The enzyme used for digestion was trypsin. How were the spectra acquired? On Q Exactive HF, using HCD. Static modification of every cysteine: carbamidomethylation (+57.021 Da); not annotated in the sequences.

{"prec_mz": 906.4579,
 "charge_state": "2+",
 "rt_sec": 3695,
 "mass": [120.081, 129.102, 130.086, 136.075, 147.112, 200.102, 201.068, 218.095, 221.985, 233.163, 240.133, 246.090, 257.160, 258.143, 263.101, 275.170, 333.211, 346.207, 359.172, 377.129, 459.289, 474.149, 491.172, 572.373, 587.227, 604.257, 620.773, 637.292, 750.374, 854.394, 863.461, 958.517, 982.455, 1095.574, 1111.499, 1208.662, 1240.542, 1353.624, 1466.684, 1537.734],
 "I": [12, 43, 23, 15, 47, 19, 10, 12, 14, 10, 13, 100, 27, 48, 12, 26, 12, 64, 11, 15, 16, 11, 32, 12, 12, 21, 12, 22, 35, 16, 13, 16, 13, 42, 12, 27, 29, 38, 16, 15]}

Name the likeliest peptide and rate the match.
  MNMNILHQEELIAQK (prob. 99%)

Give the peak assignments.
- 129.102: y1-H2O
- 130.086: y1-NH3
- 147.112: y1
- 200.102: int. AQ
- 218.095: a2
- 246.090: b2
- 257.160: y2-H2O
- 258.143: y2-NH3
- 275.170: y2
- 346.207: y3
- 359.172: int. MNI
- 377.129: b3
- 459.289: y4
- 474.149: b4-NH3
- 491.172: b4
- 572.373: y5
- 587.227: b5-NH3
- 604.257: b5
- 620.773: b10^2
- 854.394: b7
- 958.517: y8
- 982.455: b8
- 1095.574: y9
- 1111.499: b9
- 1208.662: y10
- 1240.542: b10
- 1353.624: b11
- 1537.734: b13

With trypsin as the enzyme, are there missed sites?
No.